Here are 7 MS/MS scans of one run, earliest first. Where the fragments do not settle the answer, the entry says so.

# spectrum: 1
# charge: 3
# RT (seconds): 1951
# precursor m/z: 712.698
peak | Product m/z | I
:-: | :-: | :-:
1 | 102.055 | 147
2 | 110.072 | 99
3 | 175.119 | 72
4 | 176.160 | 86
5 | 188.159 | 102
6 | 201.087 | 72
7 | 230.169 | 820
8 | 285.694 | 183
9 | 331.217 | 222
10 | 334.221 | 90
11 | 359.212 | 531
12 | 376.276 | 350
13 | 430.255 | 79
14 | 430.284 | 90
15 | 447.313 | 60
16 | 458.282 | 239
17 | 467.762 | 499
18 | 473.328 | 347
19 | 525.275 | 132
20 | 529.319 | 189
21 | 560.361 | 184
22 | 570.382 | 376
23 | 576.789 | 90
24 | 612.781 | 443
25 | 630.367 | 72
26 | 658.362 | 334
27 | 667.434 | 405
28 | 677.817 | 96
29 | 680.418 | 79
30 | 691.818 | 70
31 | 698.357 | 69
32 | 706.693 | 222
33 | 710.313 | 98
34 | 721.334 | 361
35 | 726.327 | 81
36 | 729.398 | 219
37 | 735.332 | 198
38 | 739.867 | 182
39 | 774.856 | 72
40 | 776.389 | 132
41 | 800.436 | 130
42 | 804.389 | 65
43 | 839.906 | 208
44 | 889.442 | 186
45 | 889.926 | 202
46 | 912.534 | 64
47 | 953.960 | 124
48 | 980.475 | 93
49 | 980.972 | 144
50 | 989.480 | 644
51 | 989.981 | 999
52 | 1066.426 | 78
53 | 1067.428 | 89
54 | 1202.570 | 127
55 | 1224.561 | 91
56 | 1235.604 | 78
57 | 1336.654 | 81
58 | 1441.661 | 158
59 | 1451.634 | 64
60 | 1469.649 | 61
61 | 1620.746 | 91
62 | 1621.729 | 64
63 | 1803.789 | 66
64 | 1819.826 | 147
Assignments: 376.28: y1 +K[TMT6plex], 473.33: y2 +P, 570.38: y3 +P, 285.69: y3²⁺, 667.43: y4 +P, 334.22: y4²⁺, 912.53: y7 +ASS, 525.28: y8²⁺ +D[Cation:Na], 1235.60: y10 +GE, 1336.65: y11 +T, 739.87: y13²⁺ +AA, 804.39: y14²⁺ +E, 839.91: y15²⁺ +A, 889.44: y16²⁺ +V, 359.21: b1 +[TMT6plex]-E, 458.28: b2 +V, 529.32: b3 +A, 658.36: b4 +E, 729.40: b5 +A, 800.44: b6 +A, 1224.56: b10, 1469.65: b13 +ASS, 1451.63: b13-H2O, 331.22: a1, 430.28: a2, 630.37: a4, 1441.66: a13, 706.69: precursor-H2O³⁺, 201.09: AE internal, 102.06: immonium E, 230.17: tag ion
Best match: [TMT6plex]-EVAEAATGEDASSPPPK[TMT6plex] and a sodium ion in place of a proton (+21.982 Da), position not fixed by the fragments (strong, 90%)

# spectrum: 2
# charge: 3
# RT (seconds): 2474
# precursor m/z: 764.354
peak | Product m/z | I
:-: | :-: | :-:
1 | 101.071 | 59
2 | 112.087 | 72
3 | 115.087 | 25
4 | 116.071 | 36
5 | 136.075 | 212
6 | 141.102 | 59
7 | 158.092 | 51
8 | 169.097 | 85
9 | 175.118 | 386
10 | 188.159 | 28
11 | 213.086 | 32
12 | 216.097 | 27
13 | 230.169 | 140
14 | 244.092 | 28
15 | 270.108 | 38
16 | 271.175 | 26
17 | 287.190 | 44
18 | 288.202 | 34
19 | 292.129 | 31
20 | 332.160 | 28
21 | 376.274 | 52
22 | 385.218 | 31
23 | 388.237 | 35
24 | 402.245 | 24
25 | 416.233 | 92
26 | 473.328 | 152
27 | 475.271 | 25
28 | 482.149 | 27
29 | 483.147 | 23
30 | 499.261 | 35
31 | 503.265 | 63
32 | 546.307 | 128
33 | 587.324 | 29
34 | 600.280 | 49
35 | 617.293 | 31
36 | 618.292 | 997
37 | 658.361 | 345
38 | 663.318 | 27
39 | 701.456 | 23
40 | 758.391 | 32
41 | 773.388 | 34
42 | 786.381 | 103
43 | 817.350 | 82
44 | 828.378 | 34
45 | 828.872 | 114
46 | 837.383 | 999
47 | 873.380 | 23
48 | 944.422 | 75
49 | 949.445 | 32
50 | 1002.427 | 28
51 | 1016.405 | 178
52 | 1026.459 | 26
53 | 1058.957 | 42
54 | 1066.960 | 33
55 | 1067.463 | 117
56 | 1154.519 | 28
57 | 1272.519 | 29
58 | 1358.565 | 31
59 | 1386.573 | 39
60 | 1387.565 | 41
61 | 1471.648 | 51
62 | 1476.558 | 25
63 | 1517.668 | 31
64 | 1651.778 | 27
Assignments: 175.12: y1 +R, 288.20: y2 +L, 402.25: y3 +N, 587.32: y5 +AN, 658.36: y6 +A, 837.38: y14²⁺, 287.19: b1 +[TMT6plex]-G, 416.23: b2 +E, 503.27: b3 +S, 618.29: b4 +D, 786.38: b6 +PA, 949.45: b7 +Y, 158.09: y1-NH3, 271.18: y2-NH3, 385.22: y3-NH3, 499.26: y4-NH3, 828.38: y14-H2O²⁺, 828.87: y14-NH3²⁺, 600.28: b4-H2O, 388.24: a2, 475.27: a3, 758.39: a6, 141.10: PA-CO internal, 169.10: PA internal, 213.09: DP internal, 292.13: YQ internal, 332.16: PAY internal, 101.07: immonium Q, 112.09: immonium R-NH3, 136.08: immonium Y, 230.17: tag ion
Best match: [TMT6plex]-GESDPAYQQYQDAANNLR plus a sodium ion in place of a proton (+21.982 Da), site not determined (strong, 90%)

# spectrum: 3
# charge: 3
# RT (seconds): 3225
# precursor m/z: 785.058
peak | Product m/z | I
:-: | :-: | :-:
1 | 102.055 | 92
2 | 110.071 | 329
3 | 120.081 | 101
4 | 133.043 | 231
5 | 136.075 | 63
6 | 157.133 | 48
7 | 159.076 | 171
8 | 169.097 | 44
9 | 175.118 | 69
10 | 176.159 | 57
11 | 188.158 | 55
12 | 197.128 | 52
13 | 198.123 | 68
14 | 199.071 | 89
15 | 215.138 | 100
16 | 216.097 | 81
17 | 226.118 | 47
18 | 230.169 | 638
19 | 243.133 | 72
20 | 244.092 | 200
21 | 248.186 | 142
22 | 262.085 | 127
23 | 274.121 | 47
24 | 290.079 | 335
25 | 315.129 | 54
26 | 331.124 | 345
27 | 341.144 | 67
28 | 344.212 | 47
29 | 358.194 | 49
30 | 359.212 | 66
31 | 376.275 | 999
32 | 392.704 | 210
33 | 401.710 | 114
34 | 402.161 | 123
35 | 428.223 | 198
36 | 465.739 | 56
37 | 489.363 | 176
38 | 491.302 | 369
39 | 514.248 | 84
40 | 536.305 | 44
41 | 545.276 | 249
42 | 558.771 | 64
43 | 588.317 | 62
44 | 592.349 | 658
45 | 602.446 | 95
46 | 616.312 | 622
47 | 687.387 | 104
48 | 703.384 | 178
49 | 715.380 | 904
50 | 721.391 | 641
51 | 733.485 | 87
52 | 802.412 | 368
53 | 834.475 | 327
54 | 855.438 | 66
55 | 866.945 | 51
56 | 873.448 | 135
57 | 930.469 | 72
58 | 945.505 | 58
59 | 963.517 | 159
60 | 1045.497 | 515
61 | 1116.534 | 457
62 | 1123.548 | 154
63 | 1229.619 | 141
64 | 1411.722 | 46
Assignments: 376.28: y1 +K[TMT6plex], 491.30: y2 +D, 592.35: y3 +T, 721.39: y4 +E, 834.48: y5 +I, 963.52: y6 +E, 1123.55: y7 +C[Carbamidomethyl], 359.21: b1 +[TMT6plex]-E, 545.28: b3 +GE, 616.31: b4 +A, 715.38: b5 +V, 802.41: b6 +S, 873.45: b7 +A, 930.47: b8 +G, 1045.50: b9 +D, 1116.53: b10 +A, 1229.62: b11 +L, 703.38: y4-H2O, 945.51: y6-H2O, 855.44: b7-H2O, 588.32: a4, 687.39: a5, 159.08: SA internal, 215.14: EI-CO internal, 216.10: SAG internal, 243.13: EI internal, 244.09: AGD internal, 262.09: C[Carbamidomethyl]E-CO internal, 274.12: LC[Carbamidomethyl] internal, 290.08: C[Carbamidomethyl]E internal, 315.13: AGDA internal, 331.12: SAGD internal, 102.06: immonium E, 133.04: immonium C(cam), 230.17: tag ion
Best match: [TMT6plex]-EGEAVSAGDALC[Carbamidomethyl]EIETDK[TMT6plex] isolated at M+1 (very strong, 99%)
Modified residues: a TMT 6/10/11-plex tag on the N-terminus, carbamidomethylation on C12 and a TMT 6/10/11-plex tag on K18 | Molecular formula: C92[13C]8H164N22[15N]2O38S | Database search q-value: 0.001 | Order not fixed by the main ion series: G2-E3

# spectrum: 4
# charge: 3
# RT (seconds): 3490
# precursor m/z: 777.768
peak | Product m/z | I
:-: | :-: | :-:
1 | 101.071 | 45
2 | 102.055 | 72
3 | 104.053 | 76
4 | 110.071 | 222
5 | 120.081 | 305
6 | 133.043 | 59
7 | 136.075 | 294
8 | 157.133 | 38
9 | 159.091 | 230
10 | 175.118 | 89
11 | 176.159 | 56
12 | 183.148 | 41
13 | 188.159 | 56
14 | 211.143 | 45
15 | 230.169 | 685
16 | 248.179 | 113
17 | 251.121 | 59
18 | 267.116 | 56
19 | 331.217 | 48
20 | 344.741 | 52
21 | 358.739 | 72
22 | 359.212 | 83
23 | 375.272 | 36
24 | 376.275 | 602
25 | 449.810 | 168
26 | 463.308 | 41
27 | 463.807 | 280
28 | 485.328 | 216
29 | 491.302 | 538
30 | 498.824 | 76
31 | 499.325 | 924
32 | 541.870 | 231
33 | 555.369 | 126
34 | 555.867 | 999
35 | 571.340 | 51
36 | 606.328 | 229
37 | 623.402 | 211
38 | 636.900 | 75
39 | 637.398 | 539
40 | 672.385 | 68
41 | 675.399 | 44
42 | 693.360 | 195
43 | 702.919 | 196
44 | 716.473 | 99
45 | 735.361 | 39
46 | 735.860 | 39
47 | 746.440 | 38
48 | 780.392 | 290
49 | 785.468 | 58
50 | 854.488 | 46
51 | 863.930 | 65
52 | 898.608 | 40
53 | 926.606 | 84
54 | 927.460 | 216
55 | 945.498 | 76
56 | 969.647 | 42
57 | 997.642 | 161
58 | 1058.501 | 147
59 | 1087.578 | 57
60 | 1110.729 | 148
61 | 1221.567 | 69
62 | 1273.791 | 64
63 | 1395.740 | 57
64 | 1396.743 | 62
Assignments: 376.28: y1 +K[TMT6plex], 491.30: y2 +D, 606.33: y3 +N[Deamidated], 693.36: y4 +S, 780.39: y5 +S, 927.46: y6 +F, 1058.50: y7 +M, 1221.57: y8 +Y, 359.21: b1 +[TMT6plex]-E, 716.47: b2 +K[TMT6plex], 358.74: b2²⁺, 926.61: b4 +PL, 463.81: b4²⁺, 997.64: b5 +A, 499.33: b5²⁺, 1110.73: b6 +L, 555.87: b6²⁺, 1273.79: b7 +Y, 637.40: b7²⁺, 702.92: b8²⁺ +M, 331.22: a1, 898.61: a4, 969.65: a5, 183.15: PL-CO internal, 211.14: PL internal, 102.06: immonium E, 104.05: immonium M, 120.08: immonium F, 136.08: immonium Y, 230.17: tag ion
Best match: [TMT6plex]-EK[TMT6plex]PLALYMFSSN[Deamidated]DK[TMT6plex] (very strong, 99%)
Modified residues: a TMT 6/10/11-plex tag on the N-terminus, a TMT 6/10/11-plex tag on K2, deamidation on N12 and a TMT 6/10/11-plex tag on K14 | Molecular formula: C98[13C]12H174N19[15N]3O30S | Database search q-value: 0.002 | Order not fixed by the main ion series: P3-L4

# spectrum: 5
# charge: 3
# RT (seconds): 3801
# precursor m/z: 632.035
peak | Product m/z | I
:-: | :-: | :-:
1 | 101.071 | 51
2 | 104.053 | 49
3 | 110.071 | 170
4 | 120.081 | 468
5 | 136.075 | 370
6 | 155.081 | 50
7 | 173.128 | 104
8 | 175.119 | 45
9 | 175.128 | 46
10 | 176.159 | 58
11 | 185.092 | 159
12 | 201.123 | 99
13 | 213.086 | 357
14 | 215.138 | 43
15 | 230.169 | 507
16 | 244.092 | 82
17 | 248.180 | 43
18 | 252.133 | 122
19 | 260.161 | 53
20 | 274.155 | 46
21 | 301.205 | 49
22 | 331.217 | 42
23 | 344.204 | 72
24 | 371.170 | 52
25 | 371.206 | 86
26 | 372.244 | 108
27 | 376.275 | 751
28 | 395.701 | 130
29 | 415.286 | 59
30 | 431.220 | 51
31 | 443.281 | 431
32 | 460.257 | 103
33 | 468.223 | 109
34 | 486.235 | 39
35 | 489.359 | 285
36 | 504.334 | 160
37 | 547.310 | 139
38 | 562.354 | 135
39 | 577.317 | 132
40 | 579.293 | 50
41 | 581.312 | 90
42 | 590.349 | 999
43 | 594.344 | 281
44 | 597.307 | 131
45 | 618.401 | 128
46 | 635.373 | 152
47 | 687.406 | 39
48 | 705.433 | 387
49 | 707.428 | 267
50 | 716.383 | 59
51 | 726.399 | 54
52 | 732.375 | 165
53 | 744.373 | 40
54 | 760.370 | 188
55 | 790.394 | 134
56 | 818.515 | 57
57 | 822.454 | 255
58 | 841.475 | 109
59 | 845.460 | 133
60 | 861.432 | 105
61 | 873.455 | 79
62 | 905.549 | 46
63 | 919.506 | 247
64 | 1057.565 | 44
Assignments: 376.28: y1 +K[TMT6plex], 489.36: y2 +I, 618.40: y3 +E, 705.43: y4 +S, 818.52: y5 +I, 905.55: y6 +S, 301.21: b1 +[TMT6plex]-A, 372.24: b2 +A, 443.28: b3 +A, 590.35: b4 +F, 687.41: b5 +P, 841.48: b7 +PG, 1057.57: b9-H2O, 415.29: a3, 562.35: a4, 252.13: PPG internal, 486.24: PPGFS internal, 120.08: immonium F, 230.17: tag ion
Best match: [TMT6plex]-AAAFPPGFSISEIK[TMT6plex] isolated at M+1 (very strong, 99%)
Modified residues: a TMT 6/10/11-plex tag on the N-terminus and a TMT 6/10/11-plex tag on K14 | Molecular formula: C84[13C]8H143N17[15N]2O23 | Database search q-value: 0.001 | Order not fixed by the main ion series: P6-G7

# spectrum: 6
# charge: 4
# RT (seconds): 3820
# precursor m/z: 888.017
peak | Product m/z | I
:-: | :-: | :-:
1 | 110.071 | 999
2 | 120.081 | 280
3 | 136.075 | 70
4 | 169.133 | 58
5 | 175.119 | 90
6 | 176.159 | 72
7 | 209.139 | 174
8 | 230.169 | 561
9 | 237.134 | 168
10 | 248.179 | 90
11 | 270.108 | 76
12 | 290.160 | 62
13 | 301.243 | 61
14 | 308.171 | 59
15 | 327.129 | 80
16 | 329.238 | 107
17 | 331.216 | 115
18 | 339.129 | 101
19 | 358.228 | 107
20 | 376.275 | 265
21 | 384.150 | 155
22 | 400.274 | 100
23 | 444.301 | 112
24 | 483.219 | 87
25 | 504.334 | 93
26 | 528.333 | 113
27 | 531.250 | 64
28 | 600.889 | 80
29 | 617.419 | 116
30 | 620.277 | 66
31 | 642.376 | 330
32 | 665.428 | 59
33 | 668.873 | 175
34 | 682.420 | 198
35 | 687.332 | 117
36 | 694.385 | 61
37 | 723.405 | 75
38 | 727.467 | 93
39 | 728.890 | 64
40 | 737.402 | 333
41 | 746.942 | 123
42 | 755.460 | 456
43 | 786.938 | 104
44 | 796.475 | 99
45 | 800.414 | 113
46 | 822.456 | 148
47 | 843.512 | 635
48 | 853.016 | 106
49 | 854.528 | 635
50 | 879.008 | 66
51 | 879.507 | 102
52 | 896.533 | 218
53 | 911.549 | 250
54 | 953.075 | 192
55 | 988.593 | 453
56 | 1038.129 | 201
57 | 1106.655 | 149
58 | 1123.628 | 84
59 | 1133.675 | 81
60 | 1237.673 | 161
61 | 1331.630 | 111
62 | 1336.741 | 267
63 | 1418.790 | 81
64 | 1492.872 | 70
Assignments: 376.28: y1 +K[TMT6plex], 504.33: y2 +Q, 617.42: y3 +L, 843.51: y5 +PE, 600.89: y6²⁺ +K[TMT6plex], 682.42: y7²⁺ +Y, 1492.87: y8 +E, 746.94: y8²⁺, 796.48: y9²⁺ +V, 853.02: y10²⁺ +L, 896.53: y11²⁺ +S, 953.08: y12²⁺ +L, 988.59: y13²⁺ +A, 1038.13: y14²⁺ +V, 1106.66: y15²⁺ +H, 329.24: b1 +[TMT6plex]-V, 400.27: b2 +A, 528.33: b3 +Q, 642.38: b4 +N, 755.46: b5 +L, 854.53: b6 +V, 911.55: b7 +G, 1123.63: b9 +PD, 1237.67: b10 +N, 1336.74: b11 +V, 737.40: b12²⁺ +H, 786.94: b13²⁺ +V, 822.46: b14²⁺ +A, 728.89: b12-NH3²⁺, 301.24: a1, 727.47: a5, 209.14: VH-CO internal, 237.13: VH internal, 270.11: GPD internal, 308.17: HVA internal, 327.13: PDN internal, 384.15: GPDN internal, 110.07: immonium H, 136.08: immonium Y, 230.17: tag ion
Best match: [TMT6plex]-VAQNLVGPDNVHVALSLVEYK[TMT6plex]PELQK[TMT6plex] isolated at M+1 (very strong, 99%)
Modified residues: a TMT 6/10/11-plex tag on the N-terminus, a TMT 6/10/11-plex tag on K21 and a TMT 6/10/11-plex tag on K26 | Molecular formula: C153[13C]12H270N37[15N]3O45 | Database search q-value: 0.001 | Order not fixed by the main ion series: P8-D9, P22-E23

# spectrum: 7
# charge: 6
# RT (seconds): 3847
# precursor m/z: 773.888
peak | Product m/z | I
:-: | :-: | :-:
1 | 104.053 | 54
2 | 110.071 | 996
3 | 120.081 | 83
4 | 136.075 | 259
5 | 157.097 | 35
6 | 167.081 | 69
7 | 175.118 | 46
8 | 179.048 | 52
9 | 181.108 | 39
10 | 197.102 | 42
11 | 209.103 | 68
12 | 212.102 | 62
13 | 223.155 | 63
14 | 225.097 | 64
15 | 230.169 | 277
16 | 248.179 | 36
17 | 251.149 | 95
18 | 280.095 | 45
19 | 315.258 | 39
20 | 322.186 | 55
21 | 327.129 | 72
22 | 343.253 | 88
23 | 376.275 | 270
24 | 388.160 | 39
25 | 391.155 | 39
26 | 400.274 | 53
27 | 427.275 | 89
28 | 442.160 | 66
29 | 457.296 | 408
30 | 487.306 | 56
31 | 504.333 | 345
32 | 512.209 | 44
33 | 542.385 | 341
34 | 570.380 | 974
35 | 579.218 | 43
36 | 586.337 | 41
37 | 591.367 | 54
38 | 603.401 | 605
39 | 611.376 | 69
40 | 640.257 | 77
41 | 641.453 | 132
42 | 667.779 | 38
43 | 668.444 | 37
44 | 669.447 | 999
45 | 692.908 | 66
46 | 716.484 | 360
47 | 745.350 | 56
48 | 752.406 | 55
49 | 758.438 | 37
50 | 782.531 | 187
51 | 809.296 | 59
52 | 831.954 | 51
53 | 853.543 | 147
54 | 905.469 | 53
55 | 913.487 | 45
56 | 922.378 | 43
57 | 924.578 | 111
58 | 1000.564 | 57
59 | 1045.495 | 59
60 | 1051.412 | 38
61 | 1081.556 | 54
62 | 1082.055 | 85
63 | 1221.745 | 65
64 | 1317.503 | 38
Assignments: 376.28: y1 +K[TMT6plex], 504.33: y2 +Q, 603.40: y3 +V, 716.48: y4 +L, 853.54: y5 +H, 427.28: y5²⁺, 924.58: y6 +A, 1221.75: y9 +PSI, 611.38: y9²⁺, 692.91: y10²⁺ +Y, 831.95: y12²⁺ +YD, 913.49: y13²⁺ +Y, 343.25: b1 +[TMT6plex]-L, 400.27: b2 +G, 457.30: b3 +G, 570.38: b4 +I, 669.45: b5 +V, 782.53: b6 +L, 487.31: y2-NH3, 1082.06: y16-H2O²⁺, 315.26: a1, 542.39: a4, 641.45: a5, 181.11: AH-CO internal, 197.10: SH-CO internal, 209.10: AH internal, 212.10: PN internal, 223.16: HL-CO internal, 225.10: SH internal, 251.15: HL internal, 322.19: IAH internal, 327.13: PND internal, 388.16: SHY internal, 442.16: YYD internal, 512.21: PNDGQ internal, 579.22: HYYD internal, 104.05: immonium M, 110.07: immonium H, 136.08: immonium Y, 230.17: tag ion
Best match: [TMT6plex]-LGGIVLPNDGQC[Carbamidomethyl]HLENNMYTMSHYYDYPSIAHLVQK[TMT6plex] isolated at M+2 (moderate, 80%)

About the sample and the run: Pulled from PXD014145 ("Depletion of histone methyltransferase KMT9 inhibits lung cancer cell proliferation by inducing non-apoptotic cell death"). This one is from Homo sapiens. Conditions of this sample: strain: A549; material: cells; time: 3 days after transfection; medium: DMEM with 10% fetal calf serum; mixed conditions: siControl and siKMT9alpha knock-down, 4 replicates each. The digest was prepared with trypsin. For these measurements the instrument was Q Exactive and fragmentation was done by HCD.